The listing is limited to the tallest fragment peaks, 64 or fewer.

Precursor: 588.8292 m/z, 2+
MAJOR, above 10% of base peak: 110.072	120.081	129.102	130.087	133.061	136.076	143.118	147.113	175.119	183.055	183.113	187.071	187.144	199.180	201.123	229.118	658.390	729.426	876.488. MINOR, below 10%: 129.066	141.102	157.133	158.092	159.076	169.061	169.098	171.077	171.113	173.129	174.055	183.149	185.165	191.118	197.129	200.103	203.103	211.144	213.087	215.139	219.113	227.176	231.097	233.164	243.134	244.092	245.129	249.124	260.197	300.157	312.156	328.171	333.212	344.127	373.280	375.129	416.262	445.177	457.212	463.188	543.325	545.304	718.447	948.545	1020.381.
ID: DLTEMTILIK
P(correct): 0.98
PTMs: none
Chemical formula: C52H93N11O17S
Calculated monoisotopic mass: 1175.6472 Da
Mass error: -2.8 ppm
Matched intensity: 33%
Bond coverage: 5 of 9
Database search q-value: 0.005
Protein's organism: Spodoptera frugiperda
Order not shown by the fragments: D1-L2, T3-E4, M5-I7
Assigned peaks:
201.123  a2
147.113  y1
129.102  y1-H2O
229.118  b2
130.087  y1-NH3
718.447  y6
260.197  y2
312.156  b3-H2O
948.545  y8
373.280  y3
463.188  internal-TEMT

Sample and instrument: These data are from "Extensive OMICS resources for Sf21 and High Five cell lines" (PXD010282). The study's record names Spodoptera frugiperda and Trichoplusia ni. Sample conditions: strain: Sf21; material: cells; extract: tryptic peptides, high pH reversed-phase prefractionated; method: MaxQuant Andromeda peak list, HCD FTMS. The sample was digested using trypsin. Multiply charged fragments may be listed at their singly charged m/z, since the data were charge-deconvoluted.